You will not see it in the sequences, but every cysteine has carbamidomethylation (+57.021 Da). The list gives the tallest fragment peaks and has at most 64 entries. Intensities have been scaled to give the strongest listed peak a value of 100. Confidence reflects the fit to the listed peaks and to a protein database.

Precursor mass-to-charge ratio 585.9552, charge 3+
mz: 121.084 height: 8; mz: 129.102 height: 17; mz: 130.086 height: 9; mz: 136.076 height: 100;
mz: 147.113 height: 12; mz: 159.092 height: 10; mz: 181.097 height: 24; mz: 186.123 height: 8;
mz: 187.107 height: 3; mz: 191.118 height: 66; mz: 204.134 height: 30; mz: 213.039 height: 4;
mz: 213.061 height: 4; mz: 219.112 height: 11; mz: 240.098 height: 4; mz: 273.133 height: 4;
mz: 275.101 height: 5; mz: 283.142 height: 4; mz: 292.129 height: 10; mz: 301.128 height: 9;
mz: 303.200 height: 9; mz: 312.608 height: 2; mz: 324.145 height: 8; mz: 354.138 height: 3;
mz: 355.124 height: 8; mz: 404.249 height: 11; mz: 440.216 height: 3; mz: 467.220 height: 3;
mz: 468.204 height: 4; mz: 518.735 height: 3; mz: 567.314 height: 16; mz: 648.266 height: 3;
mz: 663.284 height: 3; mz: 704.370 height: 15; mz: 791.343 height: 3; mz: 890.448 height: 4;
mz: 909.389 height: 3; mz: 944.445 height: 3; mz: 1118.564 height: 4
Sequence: AFYQQDLWHYTVGK
Certainty: 0.99
Modified residues: none
Molecular formula: C84H114N20O22
Calculated mass: 1754.8417 Da
From protein: Beta-methylmalyl-CoA/L-malyl-CoA lyase (SAMN04488557_3705, A0A1I7NV08)
Position in protein: 221-234
Annotated peaks: y1-18 = 129.102, y1-17 = 130.086, Y immonium = 136.076, y1 = 147.113, W immonium = 159.092, y2-18 = 186.123, y2-17 = 187.107, a2 = 191.118, y2 = 204.134, b2 = 219.112, int HY-28 = 273.133, int YQ = 292.129, int HY = 301.128, y3 = 303.200, int WH = 324.145, y4 = 404.249, y5 = 567.314, y6 = 704.370, y7 = 890.448, y9 = 1118.564

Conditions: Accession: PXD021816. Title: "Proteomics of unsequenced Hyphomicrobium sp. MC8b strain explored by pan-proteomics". The specimen is from Hyphomicrobium sp. MC8b. The sample: strain: MC8b; material: cells; medium: mineral minimal medium; time: exponential phase; genome: PRJEB40967. The protease here was trypsin. Data acquired on Q Exactive HF.